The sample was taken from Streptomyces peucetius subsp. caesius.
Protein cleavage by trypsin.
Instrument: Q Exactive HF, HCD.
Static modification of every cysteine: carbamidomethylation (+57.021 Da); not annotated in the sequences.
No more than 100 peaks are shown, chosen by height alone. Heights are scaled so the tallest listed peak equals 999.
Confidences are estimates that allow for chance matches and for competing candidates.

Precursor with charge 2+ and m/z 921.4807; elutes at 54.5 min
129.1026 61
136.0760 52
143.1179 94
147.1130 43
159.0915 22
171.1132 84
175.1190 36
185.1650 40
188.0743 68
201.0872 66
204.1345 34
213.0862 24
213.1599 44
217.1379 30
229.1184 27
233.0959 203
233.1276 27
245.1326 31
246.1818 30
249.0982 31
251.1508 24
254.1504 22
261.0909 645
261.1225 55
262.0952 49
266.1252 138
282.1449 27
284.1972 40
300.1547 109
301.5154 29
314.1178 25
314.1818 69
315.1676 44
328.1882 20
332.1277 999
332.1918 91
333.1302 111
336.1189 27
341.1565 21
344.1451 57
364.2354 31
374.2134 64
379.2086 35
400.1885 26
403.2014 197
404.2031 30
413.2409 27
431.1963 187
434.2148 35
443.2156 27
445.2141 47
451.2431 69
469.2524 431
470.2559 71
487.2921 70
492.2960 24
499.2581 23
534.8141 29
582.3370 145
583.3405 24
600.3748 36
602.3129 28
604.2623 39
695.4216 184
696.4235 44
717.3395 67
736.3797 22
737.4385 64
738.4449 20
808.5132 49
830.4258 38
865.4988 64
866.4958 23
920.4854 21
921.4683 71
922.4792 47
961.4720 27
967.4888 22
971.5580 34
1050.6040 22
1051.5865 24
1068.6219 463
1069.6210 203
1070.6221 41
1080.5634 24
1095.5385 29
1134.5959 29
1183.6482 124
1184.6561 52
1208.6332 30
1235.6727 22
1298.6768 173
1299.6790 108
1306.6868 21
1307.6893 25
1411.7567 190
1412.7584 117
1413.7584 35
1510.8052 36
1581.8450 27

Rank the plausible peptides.
MEAVLDDPYILIHQGK
Certainty: 99%

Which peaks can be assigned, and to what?
147.1130: y1 | 204.1345: y2 | 332.1918: y3 | 469.2524: y4 | 582.3370: y5 | 695.4216: y6 | 1068.6219: y9 | 534.8141: y9(2+) | 1183.6482: y10 | 1298.6768: y11 | 1411.7567: y12 | 261.0909: b2 | 332.1277: b3 | 431.1963: b4 | 129.1026: y1-H2O | 314.1818: y3-H2O | 315.1676: y3-NH3 | 451.2431: y4-H2O | 1051.5865: y9-NH3 | 314.1178: b3-H2O | 233.0959: a2 | 403.2014: a4 | 143.1179: int(AV-CO) | 171.1132: int(AV) | 185.1650: int(VL-CO) | 201.0872: int(EA) | 213.0862: int(DP) | 213.1599: int(VL) | 229.1184: int(LD) | 233.1276: int(PY-CO) | 251.1508: int(IH) | 261.1225: int(PY) | 266.1252: int(HQ) | 282.1449: int(EAV-H2O) | 284.1972: int(AVL) | 300.1547: int(EAV) | 328.1882: int(VLD) | 344.1451: int(LDD) | 364.2354: int(LIH) | 379.2086: int(IHQ) | 413.2409: int(EAVL) | 443.2156: int(VLDD) | 487.2921: int(PYIL) | 492.2960: int(LIHQ) | 600.3748: int(PYILI) | 737.4385: int(PYILIH) | 136.0760: immonium Y | 262.0952: b2 13C | 333.1302: b3 13C | 404.2031: a4 13C | 470.2559: y4 13C | 583.3405: y5 13C | 696.4235: y6 13C | 738.4449: int(PYILIH) 13C | 1069.6210: y9 13C | 1070.6221: y9 13C2 | 1184.6561: y10 13C | 1299.6790: y11 13C | 1412.7584: y12 13C | 1413.7584: y12 13C2